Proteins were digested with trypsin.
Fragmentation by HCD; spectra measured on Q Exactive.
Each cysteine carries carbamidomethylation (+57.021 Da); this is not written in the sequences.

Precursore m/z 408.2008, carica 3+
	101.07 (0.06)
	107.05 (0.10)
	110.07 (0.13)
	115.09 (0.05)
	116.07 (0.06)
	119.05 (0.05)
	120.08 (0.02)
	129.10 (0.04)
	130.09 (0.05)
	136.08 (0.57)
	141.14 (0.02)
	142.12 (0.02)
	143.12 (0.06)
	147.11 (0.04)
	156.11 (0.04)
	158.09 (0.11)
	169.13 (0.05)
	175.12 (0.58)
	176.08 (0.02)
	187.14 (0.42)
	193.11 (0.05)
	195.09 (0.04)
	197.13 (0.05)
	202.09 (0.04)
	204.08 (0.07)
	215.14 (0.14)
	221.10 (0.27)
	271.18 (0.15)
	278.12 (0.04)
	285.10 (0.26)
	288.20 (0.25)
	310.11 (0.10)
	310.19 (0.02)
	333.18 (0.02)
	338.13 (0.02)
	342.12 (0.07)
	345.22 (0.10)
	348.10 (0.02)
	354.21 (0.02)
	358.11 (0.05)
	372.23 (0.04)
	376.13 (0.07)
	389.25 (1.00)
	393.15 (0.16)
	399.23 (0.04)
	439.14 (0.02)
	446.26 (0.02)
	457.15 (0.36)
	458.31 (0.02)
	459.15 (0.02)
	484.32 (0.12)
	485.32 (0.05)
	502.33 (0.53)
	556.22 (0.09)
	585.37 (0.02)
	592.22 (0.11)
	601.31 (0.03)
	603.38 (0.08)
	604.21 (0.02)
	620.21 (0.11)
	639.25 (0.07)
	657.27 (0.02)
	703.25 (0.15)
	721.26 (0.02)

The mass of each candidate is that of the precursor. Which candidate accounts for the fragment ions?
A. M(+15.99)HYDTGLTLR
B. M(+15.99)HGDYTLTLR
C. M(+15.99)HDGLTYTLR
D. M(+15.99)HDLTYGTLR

(B)
Compare the matched b and y ions: 6 for A, 10 for B, 5 for C and 4 for D.

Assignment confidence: 0.99
Interpreted peaks: 110.07 H immonium, 136.08 Y immonium, 158.09 y(1)-NH3, 175.12 y(1), 187.14 internal TL-CO, 195.09 internal HG, 197.13 internal TL-H2O, 215.14 internal TL, 221.10 b(2)-CH4SO, 271.18 y(2)-NH3, 278.12 b(3)-CH4SO, 285.10 b(2), 288.20 y(2), 310.11 internal HGD, 342.12 b(3), 372.23 y(3)-NH3, 389.25 y(3), 393.15 b(4)-CH4SO, 439.14 b(4)-H2O, 457.15 b(4), 484.32 y(4)-H2O, 502.33 y(4), 556.22 b(5)-CH4SO, 585.37 y(5)-H2O, 592.22 a(5), 603.38 y(5), 620.21 b(5), 657.27 b(6)-CH4SO, 703.25 b(6)-H2O, 721.26 b(6)